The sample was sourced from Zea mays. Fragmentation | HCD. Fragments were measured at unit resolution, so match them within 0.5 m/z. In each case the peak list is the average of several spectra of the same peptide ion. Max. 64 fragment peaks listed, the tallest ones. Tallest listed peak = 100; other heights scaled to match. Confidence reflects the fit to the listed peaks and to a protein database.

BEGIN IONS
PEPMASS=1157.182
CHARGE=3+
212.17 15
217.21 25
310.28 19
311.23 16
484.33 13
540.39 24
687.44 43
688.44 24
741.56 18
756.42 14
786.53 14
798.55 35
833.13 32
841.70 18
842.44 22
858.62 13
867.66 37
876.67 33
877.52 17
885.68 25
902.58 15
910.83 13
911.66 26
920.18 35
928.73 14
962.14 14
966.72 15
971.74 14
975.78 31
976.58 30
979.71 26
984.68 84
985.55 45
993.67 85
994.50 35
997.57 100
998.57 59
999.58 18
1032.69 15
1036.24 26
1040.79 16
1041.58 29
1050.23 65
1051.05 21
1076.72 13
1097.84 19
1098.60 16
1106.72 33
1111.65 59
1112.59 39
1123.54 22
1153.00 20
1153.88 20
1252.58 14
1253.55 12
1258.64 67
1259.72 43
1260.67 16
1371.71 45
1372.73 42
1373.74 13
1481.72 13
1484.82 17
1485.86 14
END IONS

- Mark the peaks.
  b2 = 217.21 | y2 = 310.28 | y4 = 540.39 | y5 = 687.44 | y5 isotope = 688.44 | b13(2+) = 741.56 | b7 = 756.42 | y6 = 786.53 | b14(2+) = 798.55 | b15-H2O(2+) = 833.13 | b16(2+) or y15-H2O(2+) = 885.68 | b25(3+) or b17(2+) = 928.73 | b18(2+) = 993.67 | y8 = 997.57 | y8 isotope = 998.57 | b19(2+) = 1050.23 | b20(2+) = 1106.72 | y9 = 1111.65 | y9 isotope = 1112.59 | b10 = 1123.54 | b11 = 1252.58 | b11 isotope = 1253.55 | y10 = 1258.64 | y10 isotope = 1259.72 | y11 = 1371.71 | y11 isotope = 1372.73 | b13 = 1481.72 | y12 = 1484.82 | y12 isotope = 1485.86

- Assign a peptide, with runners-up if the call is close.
  SEESSVHTHEENDNSSSEILFNPNVFTEYK (0.99)

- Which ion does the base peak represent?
  m/z 997.57 is identified as y8, representing the last 8 residues (PNVFTEYK), charge 1+.

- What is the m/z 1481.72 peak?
  The peak at m/z 1481.72 belongs to b13, i.e. the first 13 residues (SEESSVHTHEEND), charge 1+.

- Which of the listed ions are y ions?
  y2, y4, y5, y6, y8, y9, y10, y11 and y12.